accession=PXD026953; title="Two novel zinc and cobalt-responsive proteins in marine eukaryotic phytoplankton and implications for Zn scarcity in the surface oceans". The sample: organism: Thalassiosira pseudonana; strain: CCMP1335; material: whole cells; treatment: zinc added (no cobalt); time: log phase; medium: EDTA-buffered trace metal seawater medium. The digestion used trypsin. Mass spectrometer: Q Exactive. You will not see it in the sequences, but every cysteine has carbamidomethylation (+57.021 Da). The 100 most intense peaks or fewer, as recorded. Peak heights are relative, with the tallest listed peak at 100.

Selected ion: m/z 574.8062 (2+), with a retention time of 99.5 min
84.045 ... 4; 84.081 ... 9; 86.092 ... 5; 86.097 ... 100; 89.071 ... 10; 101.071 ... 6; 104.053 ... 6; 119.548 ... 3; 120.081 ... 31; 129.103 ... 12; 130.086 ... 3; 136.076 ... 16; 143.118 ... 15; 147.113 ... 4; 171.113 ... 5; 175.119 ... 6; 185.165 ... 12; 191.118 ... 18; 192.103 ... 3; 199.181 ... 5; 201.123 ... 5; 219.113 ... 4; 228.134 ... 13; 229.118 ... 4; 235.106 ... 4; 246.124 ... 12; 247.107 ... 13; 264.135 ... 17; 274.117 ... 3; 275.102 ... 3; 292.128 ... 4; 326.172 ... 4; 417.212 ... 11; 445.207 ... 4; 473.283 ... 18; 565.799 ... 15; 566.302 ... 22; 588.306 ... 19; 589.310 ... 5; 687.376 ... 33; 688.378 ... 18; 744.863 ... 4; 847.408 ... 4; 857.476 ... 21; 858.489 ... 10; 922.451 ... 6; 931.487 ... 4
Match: QYGIVDLQGR (confidence 0.99)
Mass error: -0.6 ppm
Explained intensity: 62%
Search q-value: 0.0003
Source protein: Uncharacterized protein (THAPSDRAFT_8031, B8C875)
Protein positions: 120-129
Precursor neutral mass: 1147.598 Da
Labelled peaks:
Imm-L/I: 86.097
y6: 687.376
precursor-NH3^2: 566.302
y8: 857.476
y5: 588.306
y6+i: 688.378
y4: 473.283
a2: 264.135
Imm-Y: 136.076
int(GI-CO): 143.118
precursor-H2O^2: 565.799
y1: 175.119
a1: 101.071
int(DL-CO): 201.123
y5+i: 589.310
int(GI): 171.113
Imm-Q-NH3: 84.045
b4-NH3: 445.207
b2: 292.128
int(DL): 229.118
b2-NH3: 275.102
b2-H2O: 274.117